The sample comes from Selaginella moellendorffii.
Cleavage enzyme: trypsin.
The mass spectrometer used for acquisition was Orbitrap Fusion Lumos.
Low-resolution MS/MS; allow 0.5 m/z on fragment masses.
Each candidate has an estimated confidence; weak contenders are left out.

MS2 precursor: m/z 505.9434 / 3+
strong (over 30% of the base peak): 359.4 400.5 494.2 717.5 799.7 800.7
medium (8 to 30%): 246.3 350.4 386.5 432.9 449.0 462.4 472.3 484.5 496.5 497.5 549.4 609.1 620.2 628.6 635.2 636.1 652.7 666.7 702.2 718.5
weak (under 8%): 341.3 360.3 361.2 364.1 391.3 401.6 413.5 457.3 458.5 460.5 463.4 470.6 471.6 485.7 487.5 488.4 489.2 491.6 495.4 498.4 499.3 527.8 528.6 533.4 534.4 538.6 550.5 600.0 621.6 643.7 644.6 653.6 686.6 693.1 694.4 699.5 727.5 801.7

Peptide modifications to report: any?
The answer is no.

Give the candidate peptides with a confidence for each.
1. LAKPEIFPASTDAR 99%

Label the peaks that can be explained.
359.4 = y7²⁺, 799.7 = b7, 717.5 = y7, 400.5 = b7²⁺, 800.7 = b7 13C, 484.5 = b9²⁺, 652.7 = b6, 549.4 = y5, 449.0 = b8²⁺, 432.9 = y8²⁺, 718.5 = y7 13C, 350.4 = y7-H2O²⁺, 246.3 = y2, 702.2 = y13²⁺, 462.4 = y4, 666.7 = y12²⁺, 653.6 = b6 13C, 550.5 = y5 13C

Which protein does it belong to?
N-acyl-aliphatic-L-amino acid amidohydrolase (SELMODRAFT_120255, D8SMH8), residues 371 to 384.